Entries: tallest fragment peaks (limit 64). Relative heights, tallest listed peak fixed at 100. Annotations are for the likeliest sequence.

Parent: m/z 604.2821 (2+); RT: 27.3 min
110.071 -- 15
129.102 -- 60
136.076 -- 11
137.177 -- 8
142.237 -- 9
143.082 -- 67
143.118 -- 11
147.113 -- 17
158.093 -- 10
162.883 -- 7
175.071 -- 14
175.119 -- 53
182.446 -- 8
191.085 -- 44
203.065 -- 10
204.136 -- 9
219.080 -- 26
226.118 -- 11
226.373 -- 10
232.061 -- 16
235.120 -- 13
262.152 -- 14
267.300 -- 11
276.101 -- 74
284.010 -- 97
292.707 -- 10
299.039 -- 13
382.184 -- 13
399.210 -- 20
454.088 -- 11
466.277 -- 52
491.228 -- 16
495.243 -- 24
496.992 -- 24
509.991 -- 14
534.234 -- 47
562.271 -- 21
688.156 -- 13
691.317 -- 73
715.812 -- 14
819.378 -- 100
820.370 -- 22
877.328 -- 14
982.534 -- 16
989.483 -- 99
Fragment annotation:
- 175.12: y1
- 262.15: y2
- 399.21: y3
- 562.27: y4
- 691.32: y5
- 819.38: y6
- 989.48: y8
- 495.24: y8(2+)
- 219.08: b2
- 276.10: b3
- 158.09: y1-17
- 382.18: y3-17
- 191.09: a2
- 110.07: imm H
- 136.08: imm Y
Matches:
  SMGLQEYHSR: 0.99
PTMs: none
Monoisotopic mass: 1206.5452 Da
Error: +3.7 ppm
Matched intensity: 48%
Source protein: Rab11 family-interacting protein 3 (RAB11FIP3, O75154)
Position in protein: 648-657
Species: Homo sapiens
Neutral mass: 1206.550 Da
Order taken from the database: S1-M2

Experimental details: The sample was taken from Homo sapiens. Acquired with HCD fragmentation.